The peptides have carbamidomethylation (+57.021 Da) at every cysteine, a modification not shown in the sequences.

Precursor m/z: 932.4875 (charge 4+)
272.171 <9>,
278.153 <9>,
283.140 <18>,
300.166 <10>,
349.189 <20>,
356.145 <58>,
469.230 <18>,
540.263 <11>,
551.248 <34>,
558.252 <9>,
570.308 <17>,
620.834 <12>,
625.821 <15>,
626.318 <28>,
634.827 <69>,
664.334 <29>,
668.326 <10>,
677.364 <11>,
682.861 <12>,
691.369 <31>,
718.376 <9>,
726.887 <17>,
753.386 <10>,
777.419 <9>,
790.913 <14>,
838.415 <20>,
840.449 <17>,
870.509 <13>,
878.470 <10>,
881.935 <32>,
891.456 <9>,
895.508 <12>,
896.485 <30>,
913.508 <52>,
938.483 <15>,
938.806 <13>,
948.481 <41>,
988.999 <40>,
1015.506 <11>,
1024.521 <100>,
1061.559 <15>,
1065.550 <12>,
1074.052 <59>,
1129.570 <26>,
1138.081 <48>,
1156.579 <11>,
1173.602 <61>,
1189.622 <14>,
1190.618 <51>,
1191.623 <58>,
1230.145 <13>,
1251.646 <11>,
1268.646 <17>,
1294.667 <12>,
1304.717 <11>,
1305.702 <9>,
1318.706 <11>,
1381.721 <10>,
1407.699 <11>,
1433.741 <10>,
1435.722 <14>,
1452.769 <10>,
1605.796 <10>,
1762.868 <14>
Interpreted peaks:
278.153	y2
349.189	y3
551.248	y5
664.334	y6
777.419	y7
891.456	y8
948.481	y9
1061.559	y10
1190.618	y11
1318.706	y12
1433.741	y13
838.415	y16(2+)
1762.868	y17
881.935	y17(2+)
938.483	y18(2+)
988.999	y19(2+)
1024.521	y20(2+)
1074.052	y21(2+)
1138.081	y22(2+)
1173.602	y23(2+)
1230.145	y24(2+)
1294.667	y25(2+)
1407.699	y27(2+)
938.806	y27(3+)
300.166	b2
913.508	b8
570.308	b10(2+)
1268.646	b11
634.827	b11(2+)
1381.721	b12
691.369	b12(2+)
1452.769	b13
726.887	b13(2+)
790.913	b14(2+)
840.449	b15(2+)
1015.506	y20-18(2+)
1065.550	y21-17(2+)
1129.570	y22-17(2+)
283.140	b2-17
895.508	b8-18
896.485	b8-17
625.821	b11-18(2+)
626.318	b11-17(2+)
682.861	b12-17(2+)
1435.722	b13-17
718.376	b13-17(2+)
272.171	a2
356.145	internal-PEE
469.230	internal-PEEI
540.263	internal-PEEIA
668.326	internal-PEEIAQ
1191.623	y11 isotope
Putative IDs:
1) [Carbamyl]-KQSKPVTTPEEIAQVATISANGDKEIGNIISDAMK	0.99
Chemical formula: C158H268N44O57S | Calculated monoisotopic mass: 3725.9146 Da | Precursor error: +1.7 ppm | Explained intensity: 91% | Protein: 60 kDa heat shock protein, mitochondrial (HSPD1, P10809) | Taxon: Homo sapiens | Precursor neutral mass: 3725.921 Da

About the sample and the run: Sample organism: Homo sapiens. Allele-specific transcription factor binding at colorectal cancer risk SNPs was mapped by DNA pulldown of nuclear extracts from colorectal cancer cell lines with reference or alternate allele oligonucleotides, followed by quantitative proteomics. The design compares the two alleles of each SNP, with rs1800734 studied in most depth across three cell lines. Proteolytic enzyme: trypsin. Note that fragmentation was by HCD.